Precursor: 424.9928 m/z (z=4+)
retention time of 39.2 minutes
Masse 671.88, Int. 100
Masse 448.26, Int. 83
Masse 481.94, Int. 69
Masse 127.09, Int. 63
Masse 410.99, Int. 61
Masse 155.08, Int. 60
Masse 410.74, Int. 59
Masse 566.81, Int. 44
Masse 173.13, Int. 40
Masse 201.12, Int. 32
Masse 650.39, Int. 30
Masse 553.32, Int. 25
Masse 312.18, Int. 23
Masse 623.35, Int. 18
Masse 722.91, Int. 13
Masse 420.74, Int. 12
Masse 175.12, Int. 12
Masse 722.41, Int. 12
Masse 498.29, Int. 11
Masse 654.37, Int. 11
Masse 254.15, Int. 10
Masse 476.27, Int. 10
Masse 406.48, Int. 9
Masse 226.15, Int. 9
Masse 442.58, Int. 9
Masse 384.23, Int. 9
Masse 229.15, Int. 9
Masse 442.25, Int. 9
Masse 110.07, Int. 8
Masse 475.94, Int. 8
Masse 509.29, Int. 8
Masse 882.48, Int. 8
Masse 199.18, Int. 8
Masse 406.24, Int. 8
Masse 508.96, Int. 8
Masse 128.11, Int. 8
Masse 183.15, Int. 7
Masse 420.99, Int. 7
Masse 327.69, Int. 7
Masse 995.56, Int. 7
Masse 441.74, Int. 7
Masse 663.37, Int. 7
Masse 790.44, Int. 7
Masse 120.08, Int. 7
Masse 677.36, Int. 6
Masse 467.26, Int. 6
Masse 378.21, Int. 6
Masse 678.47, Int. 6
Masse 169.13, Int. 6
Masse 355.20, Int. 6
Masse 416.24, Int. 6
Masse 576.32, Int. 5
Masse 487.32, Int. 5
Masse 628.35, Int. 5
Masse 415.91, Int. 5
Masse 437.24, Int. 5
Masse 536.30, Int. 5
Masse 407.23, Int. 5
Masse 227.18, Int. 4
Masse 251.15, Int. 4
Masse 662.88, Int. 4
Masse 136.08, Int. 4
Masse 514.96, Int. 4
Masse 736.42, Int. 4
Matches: {"GPVTPLHLDLTQLHR": 0.99}
Formula: C76H125N23O21
Matched intensity: 80%
Precursor neutral mass: 1695.942 Da
Order not fixed by the main ion series: Q12-L13
Annotation:
Imm-H 110.07
a2+ 127.09
b2+ 155.08
VT-CO internal 173.13
y1+ 175.12
VT internal 201.12
a3+ 226.15
LH internal 251.15
b3+ 254.15
y2+ 312.18
y5++ 327.69
b4+ 355.20
y9+++ 378.21
y6++ 384.23
y14++++ 410.74
y14++++ 13C 410.99
y10+++ 415.91
y10+++ 13C 416.24
p-NH3++++ 420.74
p-NH3++++ 13C 420.99
y7++ 441.74
y11+++ 448.26
y12+++ 481.94
y8++ 498.29
y13+++ 514.96
y4-NH3+ 536.30
y4+ 553.32
y9++ 566.81
PLHLD internal 576.32
y5+ 654.37
y11-H2O++ 662.88
y11-NH3++ 663.37
y11++ 671.88
y12++ 722.41
y12++ 13C 722.91
y7+ 882.48
y8+ 995.56

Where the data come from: Sample details: run type: standard. The experiment used HCD for fragmentation. Material: synthetic peptides.